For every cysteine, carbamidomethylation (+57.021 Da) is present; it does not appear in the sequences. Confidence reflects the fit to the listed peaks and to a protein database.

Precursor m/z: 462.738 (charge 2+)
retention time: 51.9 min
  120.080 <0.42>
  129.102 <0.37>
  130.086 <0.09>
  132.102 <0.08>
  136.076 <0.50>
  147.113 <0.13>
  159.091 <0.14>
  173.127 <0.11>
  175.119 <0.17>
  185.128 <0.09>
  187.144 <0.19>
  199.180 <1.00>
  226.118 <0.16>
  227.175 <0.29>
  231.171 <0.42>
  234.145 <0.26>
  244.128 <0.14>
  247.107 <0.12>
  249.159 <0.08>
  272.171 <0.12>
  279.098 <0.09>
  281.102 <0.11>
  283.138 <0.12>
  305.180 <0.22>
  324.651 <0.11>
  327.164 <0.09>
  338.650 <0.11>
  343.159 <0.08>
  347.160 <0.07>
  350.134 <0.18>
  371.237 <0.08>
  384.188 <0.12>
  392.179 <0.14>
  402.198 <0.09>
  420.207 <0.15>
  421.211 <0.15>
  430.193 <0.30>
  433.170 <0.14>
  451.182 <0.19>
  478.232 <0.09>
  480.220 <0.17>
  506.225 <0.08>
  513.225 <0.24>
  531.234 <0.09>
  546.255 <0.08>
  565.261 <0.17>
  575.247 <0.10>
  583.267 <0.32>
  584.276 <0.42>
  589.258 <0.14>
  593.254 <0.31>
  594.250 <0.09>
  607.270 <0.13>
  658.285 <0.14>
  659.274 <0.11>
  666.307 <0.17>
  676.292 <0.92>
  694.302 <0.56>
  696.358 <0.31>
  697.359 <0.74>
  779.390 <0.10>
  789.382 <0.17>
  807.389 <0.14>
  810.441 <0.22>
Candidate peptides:
1. DKGEYTLV 98%
Elemental formula: C41H65N9O15
Calculated monoisotopic mass: 923.4600 Da
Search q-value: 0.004
Protein: Filamin-A (FLNA, P21333)
Position in protein: 2622-2629
Taxon: Homo sapiens
Fragment annotation:
- imm(Y), 136.076
- b2-H2O, 226.118
- y2, 231.171
- b2, 244.128
- b3-H2O, 283.138
- b6-H2O++, 338.650
- internal GEY, 350.134
- a4, 402.198
- b4, 430.193
- internal GEYT, 451.182
- internal KGEY, 478.232
- a5, 565.261
- b5-H2O, 575.247
- b5, 593.254
- a6, 666.307
- b6-H2O, 676.292
- b6, 694.302
- a7, 779.390
- b7-H2O, 789.382
- b7, 807.389

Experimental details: The sample is from Homo sapiens. Sample details: material: L-PRF conditioned medium; extract: conditioned medium, 3 kDa ultrafiltration. Protease: trypsin. Fragmentation by HCD; spectra measured on LTQ Orbitrap Elite.